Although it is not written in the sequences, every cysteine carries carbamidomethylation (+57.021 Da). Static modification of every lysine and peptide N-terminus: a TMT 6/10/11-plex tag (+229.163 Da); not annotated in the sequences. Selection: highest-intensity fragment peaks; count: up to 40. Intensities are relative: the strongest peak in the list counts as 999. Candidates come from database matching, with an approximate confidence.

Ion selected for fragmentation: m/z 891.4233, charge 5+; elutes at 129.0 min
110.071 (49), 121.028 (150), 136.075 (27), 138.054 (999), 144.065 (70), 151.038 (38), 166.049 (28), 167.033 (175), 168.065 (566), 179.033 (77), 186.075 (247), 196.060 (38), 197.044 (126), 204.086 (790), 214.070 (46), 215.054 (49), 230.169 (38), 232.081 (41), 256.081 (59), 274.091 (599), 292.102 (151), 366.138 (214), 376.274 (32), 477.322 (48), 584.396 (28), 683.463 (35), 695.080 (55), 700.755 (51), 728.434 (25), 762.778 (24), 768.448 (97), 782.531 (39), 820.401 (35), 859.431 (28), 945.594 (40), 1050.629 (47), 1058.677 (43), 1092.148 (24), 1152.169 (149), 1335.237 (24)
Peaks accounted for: 376.27 is y1, 477.32 is y2, 584.40 is b3, 683.46 is b4, 782.53 is b5, 945.59 is b6, 1058.68 is b7, 138.05 is oxonium HexNAc fragment, 144.07 is oxonium HexNAc fragment, 168.07 is oxonium HexNAc-2H2O, 186.08 is oxonium HexNAc-H2O, 204.09 is oxonium HexNAc, 366.14 is oxonium HexHexNAc, 700.76 is Y0(3+), 768.45 is Y1(3+), 1050.63 is Y0(2+), 1152.17 is Y1(2+), 110.07 is imm. H, 136.08 is imm. Y, 230.17 is cleaved tag
Peptide call: LLQVVYLHSNNITK, glycosylated (about 2353 Da of glycan, composition uncertain)
Confidence in the match: 0.90

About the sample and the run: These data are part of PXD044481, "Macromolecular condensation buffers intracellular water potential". Sample species: Mus musculus. Sample details: material: primary lung fibroblasts; tmt channels: control, hypoosmotic, hyperosmotic, low temperature, high temperature (duplicates) mixed in one run. Protein cleavage by trypsin. Fragmentation was carried out by HCD, with Q Exactive as the instrument.